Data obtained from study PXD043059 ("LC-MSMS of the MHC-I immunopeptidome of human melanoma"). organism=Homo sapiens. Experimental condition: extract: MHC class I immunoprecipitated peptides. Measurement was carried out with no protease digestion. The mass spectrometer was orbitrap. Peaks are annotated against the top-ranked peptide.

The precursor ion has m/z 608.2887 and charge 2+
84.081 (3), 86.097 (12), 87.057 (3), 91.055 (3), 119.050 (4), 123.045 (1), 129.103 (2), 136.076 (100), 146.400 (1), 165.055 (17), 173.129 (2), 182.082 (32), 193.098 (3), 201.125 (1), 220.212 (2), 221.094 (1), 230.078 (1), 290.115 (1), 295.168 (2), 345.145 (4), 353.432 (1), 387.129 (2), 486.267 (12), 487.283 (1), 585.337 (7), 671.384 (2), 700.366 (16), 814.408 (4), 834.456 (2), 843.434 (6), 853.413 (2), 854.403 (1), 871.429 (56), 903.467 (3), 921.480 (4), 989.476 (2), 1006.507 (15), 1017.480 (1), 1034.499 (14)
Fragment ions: 86.10 [imm. L/I], 87.06 [imm. N], 136.08 [imm. Y], 182.08 [y1], 193.10 [internal GY-CO], 221.09 [internal GY], 230.08 [internal DN], 345.15 [y2], 486.27 [b4], 585.34 [b5], 700.37 [b6], 814.41 [b7], 843.43 [a8], 853.41 [b8-H2O], 854.40 [b8-NH3], 871.43 [b8], 1034.50 [b9]
Suggested sequence: RITDVDNGYY
Probability correct: 0.99
Elemental formula: C53H78N14O19
Monoisotopic mass: 1214.5568 Da
Precursor error: +5.0 ppm
Explained intensity: 79%
Cleavages seen: 6 of 9